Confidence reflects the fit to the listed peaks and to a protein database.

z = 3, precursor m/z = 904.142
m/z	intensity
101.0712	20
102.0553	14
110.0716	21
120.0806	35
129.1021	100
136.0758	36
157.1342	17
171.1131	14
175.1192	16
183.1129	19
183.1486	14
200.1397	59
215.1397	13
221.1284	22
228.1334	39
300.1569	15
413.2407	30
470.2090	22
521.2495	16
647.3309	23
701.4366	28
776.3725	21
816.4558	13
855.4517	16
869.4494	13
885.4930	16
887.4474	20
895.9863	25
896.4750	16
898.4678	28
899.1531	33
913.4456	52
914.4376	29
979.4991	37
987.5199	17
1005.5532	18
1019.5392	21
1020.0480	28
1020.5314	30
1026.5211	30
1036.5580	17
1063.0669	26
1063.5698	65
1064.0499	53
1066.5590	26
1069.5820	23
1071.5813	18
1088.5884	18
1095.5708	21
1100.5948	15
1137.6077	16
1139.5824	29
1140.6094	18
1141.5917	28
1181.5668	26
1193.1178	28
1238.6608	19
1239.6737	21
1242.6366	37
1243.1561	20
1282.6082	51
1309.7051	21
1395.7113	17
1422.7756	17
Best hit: QVVCGVSGGVDSTVLAVLLHEAGVNMR (confidence 0.90)
Cleavages seen: 12 of 26; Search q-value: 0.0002; Residues whose order the peaks leave open: Q1-V2, V3-V6, G8-V14, A22-M26
Fragment matches: a1 (101.07); Imm-E (102.06); Imm-H (110.07); y1 (175.12); a2 (200.14); b2 (228.13); b5-NH3 (470.21); y6 (647.33); y7 (776.37); prec-NH3+++ (898.47); y8 (913.45); y20++ (1019.54); y20++ isotope (1020.05); y9 (1026.52); y21++ (1063.07); b24-NH3++ (1137.61); y10 (1139.58); y11 (1238.66); y11 isotope (1239.67); y12 (1309.71); y13 (1422.78)

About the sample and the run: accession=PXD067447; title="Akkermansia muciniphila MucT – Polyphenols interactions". Origin (species): Akkermansia muciniphila ATCC BAA-835. Sample conditions: strain: MucT (ATCC BAA-835); material: cells; medium: basal medium; treatment: vehicle control; time: 21 h. Proteins were subjected to digestion with trypsin. Fragmentation: HCD; instrument: Orbitrap Exploris 480.